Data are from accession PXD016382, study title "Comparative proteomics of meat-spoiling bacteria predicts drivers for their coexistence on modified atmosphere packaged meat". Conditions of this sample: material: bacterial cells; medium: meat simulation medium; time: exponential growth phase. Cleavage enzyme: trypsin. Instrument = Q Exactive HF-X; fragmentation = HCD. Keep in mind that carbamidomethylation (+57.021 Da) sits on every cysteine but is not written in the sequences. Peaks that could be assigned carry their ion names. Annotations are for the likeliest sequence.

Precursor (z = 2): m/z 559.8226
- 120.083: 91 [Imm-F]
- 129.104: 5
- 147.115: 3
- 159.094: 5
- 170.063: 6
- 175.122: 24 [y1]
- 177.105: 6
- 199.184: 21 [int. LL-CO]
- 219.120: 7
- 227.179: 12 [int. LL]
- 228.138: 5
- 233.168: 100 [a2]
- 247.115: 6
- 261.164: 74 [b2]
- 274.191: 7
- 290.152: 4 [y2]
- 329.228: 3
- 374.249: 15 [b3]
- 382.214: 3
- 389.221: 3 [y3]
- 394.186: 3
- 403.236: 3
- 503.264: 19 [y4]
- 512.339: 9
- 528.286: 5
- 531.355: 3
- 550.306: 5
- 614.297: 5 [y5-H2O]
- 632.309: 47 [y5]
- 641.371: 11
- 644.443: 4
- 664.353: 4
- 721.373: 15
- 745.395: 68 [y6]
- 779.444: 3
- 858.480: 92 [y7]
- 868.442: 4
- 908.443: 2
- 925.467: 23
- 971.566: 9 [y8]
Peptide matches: {"FLLLENVDR": "99%"}
PTMs: none
Molecular formula: C51H83N13O15
Monoisotopic mass: 1117.6132 Da
Precursor error: +15.6 ppm
Share of listed intensity explained: 80%
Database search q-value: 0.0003
Probable co-eluting peptide: GDKVQLIGFGNFEVR [z=3] - y2 274.19, y3 403.24, b5 528.29, y4 550.31, b6 641.37, y5 664.35, y6 721.37, y7 868.44, y8 925.47